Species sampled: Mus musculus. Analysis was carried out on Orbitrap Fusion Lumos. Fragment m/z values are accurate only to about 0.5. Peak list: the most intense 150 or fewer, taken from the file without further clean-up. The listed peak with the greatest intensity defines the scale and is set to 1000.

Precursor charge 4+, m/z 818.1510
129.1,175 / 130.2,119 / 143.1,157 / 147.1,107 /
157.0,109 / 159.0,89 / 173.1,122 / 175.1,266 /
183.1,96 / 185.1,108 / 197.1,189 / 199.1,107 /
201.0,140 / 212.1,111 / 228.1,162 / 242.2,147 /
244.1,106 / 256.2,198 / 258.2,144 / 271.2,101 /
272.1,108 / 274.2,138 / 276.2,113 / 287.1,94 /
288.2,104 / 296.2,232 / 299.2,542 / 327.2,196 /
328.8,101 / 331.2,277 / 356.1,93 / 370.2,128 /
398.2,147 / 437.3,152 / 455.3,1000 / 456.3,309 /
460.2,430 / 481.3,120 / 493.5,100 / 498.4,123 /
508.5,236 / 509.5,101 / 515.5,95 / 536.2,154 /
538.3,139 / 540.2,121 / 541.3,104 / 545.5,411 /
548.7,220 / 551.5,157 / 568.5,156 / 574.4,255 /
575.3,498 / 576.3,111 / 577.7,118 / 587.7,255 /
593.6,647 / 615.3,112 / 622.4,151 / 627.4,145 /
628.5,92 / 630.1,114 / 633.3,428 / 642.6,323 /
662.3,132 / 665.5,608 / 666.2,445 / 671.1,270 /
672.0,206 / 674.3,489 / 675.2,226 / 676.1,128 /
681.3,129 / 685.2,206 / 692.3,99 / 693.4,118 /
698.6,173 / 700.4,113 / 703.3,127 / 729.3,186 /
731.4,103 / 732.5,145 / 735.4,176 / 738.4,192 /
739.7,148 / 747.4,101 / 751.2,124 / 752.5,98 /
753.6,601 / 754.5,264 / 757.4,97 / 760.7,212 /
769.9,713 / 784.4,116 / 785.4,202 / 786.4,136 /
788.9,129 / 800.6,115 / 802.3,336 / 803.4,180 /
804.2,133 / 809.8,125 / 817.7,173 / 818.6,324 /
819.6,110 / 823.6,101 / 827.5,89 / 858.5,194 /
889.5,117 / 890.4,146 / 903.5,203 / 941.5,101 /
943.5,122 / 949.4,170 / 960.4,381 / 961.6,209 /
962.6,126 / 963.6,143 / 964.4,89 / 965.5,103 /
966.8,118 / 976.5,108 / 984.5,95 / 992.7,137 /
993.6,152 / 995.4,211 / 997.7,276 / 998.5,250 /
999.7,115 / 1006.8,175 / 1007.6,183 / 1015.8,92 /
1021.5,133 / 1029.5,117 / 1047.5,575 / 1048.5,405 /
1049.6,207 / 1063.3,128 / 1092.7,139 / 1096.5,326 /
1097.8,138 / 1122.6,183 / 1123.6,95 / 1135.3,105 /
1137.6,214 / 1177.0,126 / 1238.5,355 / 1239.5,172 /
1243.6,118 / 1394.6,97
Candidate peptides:
  GS[+79.9663]PTRPNPPVRNLHQSGFSLSGTQVDEGVR (0.75)
  GSPT[+79.9663]RPNPPVRNLHQSGFSLSGTQVDEGVR (0.20)
The fragments leave the site open.
Source protein: Dihydropyrimidinase-related protein 3 (Dpysl3, Q62188) | Taxon: Mus musculus
Assignments (best match): 175.1 y1 | 256.2 y2-H2O | 274.2 y2 | 331.2 y3 | 460.2 y4 | 545.5 b15-H3PO4^3 | 575.3 y5 | 576.3 y5+i | 593.6 b17-H3PO4^3 | 642.6 b18-H3PO4^3 | 674.3 y6 | 675.2 y6+i | 692.3 b7-H3PO4 | 753.6 b14-H3PO4^2 | 769.9 y15^2 | 785.4 y7-NH3 | 802.3 y7 | 803.4 y7+i | 889.5 b17-H3PO4^2 | 903.5 y8 | 943.5 y9-NH3 | 960.4 y9 | 961.6 y9+i | 1029.5 y10-H2O | 1047.5 y10 | 1048.5 y10+i | 1394.6 y13